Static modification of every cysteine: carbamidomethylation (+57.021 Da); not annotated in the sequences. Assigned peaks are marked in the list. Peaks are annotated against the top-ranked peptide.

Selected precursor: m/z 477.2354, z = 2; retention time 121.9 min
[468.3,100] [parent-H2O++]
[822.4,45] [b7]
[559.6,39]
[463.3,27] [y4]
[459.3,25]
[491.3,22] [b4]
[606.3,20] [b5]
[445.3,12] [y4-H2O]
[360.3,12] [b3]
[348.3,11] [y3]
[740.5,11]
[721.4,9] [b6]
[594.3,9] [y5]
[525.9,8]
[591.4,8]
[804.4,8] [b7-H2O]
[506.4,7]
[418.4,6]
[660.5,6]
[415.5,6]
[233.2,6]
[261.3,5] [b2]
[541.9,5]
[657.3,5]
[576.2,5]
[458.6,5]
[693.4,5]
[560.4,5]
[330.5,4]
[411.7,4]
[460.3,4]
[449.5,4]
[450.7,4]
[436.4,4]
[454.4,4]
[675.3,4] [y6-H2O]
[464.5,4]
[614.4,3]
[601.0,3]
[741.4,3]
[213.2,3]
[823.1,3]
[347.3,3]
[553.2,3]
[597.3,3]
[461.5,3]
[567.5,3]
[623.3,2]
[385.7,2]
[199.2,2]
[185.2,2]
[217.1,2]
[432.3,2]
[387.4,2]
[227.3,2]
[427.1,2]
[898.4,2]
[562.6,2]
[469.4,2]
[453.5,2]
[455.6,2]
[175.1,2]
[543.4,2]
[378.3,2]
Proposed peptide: IFVMDDTL
Probability: 0.99
Mods: none; Chemical formula: C43H68N8O14S; Precursor mass error: -1.4 ppm; Cleavages seen: 6 of 7; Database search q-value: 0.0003; Neutral mass: 952.456 Da; Order taken from the database: I1-F2

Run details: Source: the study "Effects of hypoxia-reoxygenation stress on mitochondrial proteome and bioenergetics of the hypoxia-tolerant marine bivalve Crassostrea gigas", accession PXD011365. Sample source (organism): Magallana gigas. Conditions of this sample: material: gill mitochondria; extract: phosphoprotein-enriched mitochondrial proteins. Protease used: trypsin. The spectra were recorded with CID fragmentation. Fragment tolerance: 0.5 m/z.